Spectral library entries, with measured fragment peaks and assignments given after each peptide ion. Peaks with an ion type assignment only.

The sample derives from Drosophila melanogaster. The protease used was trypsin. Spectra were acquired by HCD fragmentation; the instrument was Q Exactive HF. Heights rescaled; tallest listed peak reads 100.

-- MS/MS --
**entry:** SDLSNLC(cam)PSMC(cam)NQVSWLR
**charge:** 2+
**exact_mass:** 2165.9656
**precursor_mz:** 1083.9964
# Ion m/z	Relative intensity	assignment
175.119	13.51	y1
202.082	8.73	internal SN
288.202	4.57	y2
297.158	2.42	internal LSN-H2O
315.165	9.49	internal LSN
316.151	3.10	b3
474.285	3.13	y3
499.217	4.45	b5-H2O
517.224	3.64	b5
561.315	12.89	y4
612.294	4.12	b6-H2O
613.283	4.07	b6-NH3
630.311	13.35	b6
689.322	2.64	y11++
773.313	2.82	b7-NH3
790.328	3.02	b7
1062.505	11.11	y8
1193.550	4.67	y9
1280.594	3.80	y10
1359.627	3.69	y11-H2O
1360.599	4.66	y11-NH3
1377.643	100.00	y11
1537.680	36.18	y12
1650.744	4.41	y13
Match probability: 0.99

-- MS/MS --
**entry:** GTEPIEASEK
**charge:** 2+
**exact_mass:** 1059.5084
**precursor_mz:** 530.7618
# Ion m/z	Relative intensity	assignment
74.061	3.69	imm T
84.045	16.72	imm E-H2O
84.082	2.79	imm K-NH3
86.097	24.85	imm L/I
102.055	69.73	imm E
129.103	9.52	y1-H2O
130.086	2.89	y1-NH3
131.082	18.57	a2
141.066	76.76	b2-H2O
147.113	10.54	y1
159.077	21.67	b2
183.149	21.90	internal PI-CO
201.085	2.79	internal EA
209.092	7.23	internal EP-H2O
211.145	11.52	internal PI
227.102	2.56	internal EP
243.133	2.58	internal IE
270.109	25.81	b3-H2O
276.155	3.42	y2
288.120	2.05	b3
340.188	9.63	internal EPI
363.187	17.58	y3
387.205	35.82	y7++
411.222	8.25	internal PIEA
416.215	2.03	y4-H2O
434.225	26.07	y4
498.257	6.88	b5
522.252	1.87	precursor-NH3++
545.257	9.45	y5-H2O
563.267	43.60	y5
609.288	2.65	b6-H2O
627.301	3.00	b6
676.352	23.18	y6
755.392	3.75	y7-H2O
773.404	100.00	y7
884.431	5.91	y8-H2O
902.446	6.81	y8
Match probability: 0.99

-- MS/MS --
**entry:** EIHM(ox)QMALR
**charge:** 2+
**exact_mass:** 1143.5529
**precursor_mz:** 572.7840
# Ion m/z	Relative intensity	assignment
84.045	25.48	imm E-H2O
86.097	15.67	imm L/I
101.071	34.25	imm Q
110.072	100.00	imm H
175.119	19.00	y1
215.139	22.95	a2
225.123	12.73	b2-H2O
352.198	51.40	a3
359.238	7.79	y3
362.181	20.07	b3-H2O
380.192	15.85	b3
419.721	51.31	y7-CH4SO++
451.720	26.02	y7++
540.785	6.22	precursor-CH4SO++
563.777	11.35	precursor-H2O++
601.316	6.08	y5-NH3
618.339	26.29	y5
701.376	48.99	y6-CH4SO
765.374	17.09	y6
838.436	13.07	y7-CH4SO
902.439	6.98	y7
Match probability: 0.99

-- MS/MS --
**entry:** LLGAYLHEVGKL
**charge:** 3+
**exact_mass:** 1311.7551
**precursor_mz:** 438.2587
# Ion m/z	Relative intensity	assignment
101.072	7.22	internal GA-CO
110.072	16.91	imm H
129.067	2.21	internal GA
132.103	2.70	y1
136.076	100.00	imm Y
143.118	3.08	internal LG-CO
171.113	7.95	internal LG
186.124	19.87	internal GK
199.181	49.34	a2
227.175	3.34	b2
242.148	2.80	internal LGA
251.150	3.37	internal LH
260.197	3.21	y2
267.109	9.08	internal HE
292.131	12.61	internal GAY
317.218	5.85	y3
341.698	6.26	y6++
366.178	3.10	internal HEV
380.193	2.10	internal LHE
416.288	2.95	y4
515.290	2.59	y9++
527.321	2.56	y5-H2O
543.258	2.11	internal YLHE
543.799	9.12	y10++
545.329	3.52	y5
664.380	3.63	y6-H2O
682.392	16.10	y6
795.474	3.16	y7
Match probability: 0.99

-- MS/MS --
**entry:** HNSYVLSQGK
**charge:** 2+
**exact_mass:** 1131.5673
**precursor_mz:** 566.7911
# Ion m/z	Relative intensity	assignment
84.045	3.10	imm Q-NH3
84.081	11.05	imm K-NH3
86.097	11.24	imm L/I
101.071	4.21	imm Q
110.072	100.00	imm H
129.102	12.79	y1-H2O
130.087	6.20	y1-NH3
136.076	4.72	imm Y
147.113	8.59	y1
186.124	5.70	y2-H2O
204.135	16.85	y2
216.098	1.53	internal SQ
224.115	3.52	a2
235.083	8.05	b2-NH3
252.109	27.78	b2
314.182	4.55	y3-H2O
315.165	6.52	y3-NH3
332.194	7.63	y3
339.141	3.79	b3
350.171	4.33	internal SYV
365.146	4.06	internal NSY
402.198	1.85	y4-NH3
419.225	18.85	y4
464.215	4.67	internal NSYV
484.195	2.23	b4-H2O
502.206	4.59	b4
532.312	11.76	y5
557.785	4.90	precursor-H2O++
558.279	5.87	precursor-NH3++
584.249	2.00	b5-NH3
631.378	5.05	y6
714.356	6.69	b6
783.380	1.73	b7-H2O
794.436	4.36	y7
801.403	1.36	b7
881.475	12.39	y8
977.508	1.45	y9-H2O
978.489	2.22	y9-NH3
995.519	11.08	y9
Match probability: 0.99

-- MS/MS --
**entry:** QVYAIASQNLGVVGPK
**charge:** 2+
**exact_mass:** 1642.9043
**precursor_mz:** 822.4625
# Ion m/z	Relative intensity	assignment
129.102	17.63	y1-H2O
130.086	7.22	y1-NH3
136.076	61.77	imm Y
147.113	21.66	y1
159.077	6.15	internal AS
185.128	5.16	internal AI
200.139	55.76	a2
210.124	16.92	b2-H2O
228.134	36.11	b2
235.108	9.66	internal YA
244.166	8.11	y2
263.140	6.17	internal VY
284.161	6.67	y3-NH3
301.187	34.13	y3
334.174	6.38	internal VYA
373.184	8.29	b3-H2O
374.169	49.71	b3-NH3
391.196	20.42	b3
400.256	31.13	y4
444.224	18.48	b4-H2O
445.205	44.09	b4-NH3
462.235	27.03	b4
556.341	27.29	y6
557.313	5.45	b5-H2O
669.419	5.82	y7
783.469	18.77	y8
813.456	6.33	precursor-H2O++
911.537	14.25	y9
998.569	61.23	y10
1069.599	100.00	y11
1182.684	40.09	y12
1253.706	25.49	y13
1416.777	18.80	y14
Match probability: 0.99